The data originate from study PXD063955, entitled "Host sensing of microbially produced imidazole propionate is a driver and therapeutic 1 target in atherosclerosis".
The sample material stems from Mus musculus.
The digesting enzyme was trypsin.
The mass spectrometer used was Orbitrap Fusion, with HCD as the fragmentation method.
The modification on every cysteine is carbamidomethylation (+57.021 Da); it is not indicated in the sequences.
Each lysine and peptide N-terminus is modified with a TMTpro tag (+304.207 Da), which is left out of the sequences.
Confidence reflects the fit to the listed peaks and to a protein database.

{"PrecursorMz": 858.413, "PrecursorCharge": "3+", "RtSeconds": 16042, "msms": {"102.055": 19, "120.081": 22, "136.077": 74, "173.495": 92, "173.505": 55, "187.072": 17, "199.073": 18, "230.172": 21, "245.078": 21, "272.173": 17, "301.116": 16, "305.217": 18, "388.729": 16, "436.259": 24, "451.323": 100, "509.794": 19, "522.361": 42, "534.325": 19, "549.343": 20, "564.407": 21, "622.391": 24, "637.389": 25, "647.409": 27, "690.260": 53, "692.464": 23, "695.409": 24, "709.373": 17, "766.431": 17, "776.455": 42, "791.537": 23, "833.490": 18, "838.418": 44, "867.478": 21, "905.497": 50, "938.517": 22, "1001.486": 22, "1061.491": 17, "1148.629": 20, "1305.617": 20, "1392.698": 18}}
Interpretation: VQYLEDTDPFACANFPEPR
Conf.: 60%
Precursor neutral mass: 2572.217 Da
Marked peaks: 272.17 = y2 +PR | 1061.49 = y9 | 1305.62 = y11 +PF | 695.41 = b3 +VQY | 102.06 = E immonium | 120.08 = F immonium | 136.08 = Y immonium | 305.22 = tag ion
Probable co-eluting peptide: TQLEELEDELQATEDAK (3+, m/z 857.45): 451.32 = y1 | 522.36 = y2 | 534.33 = b2 | 647.41 = b3 | 766.43 = y4 | 867.48 = y5 | 938.52 = y6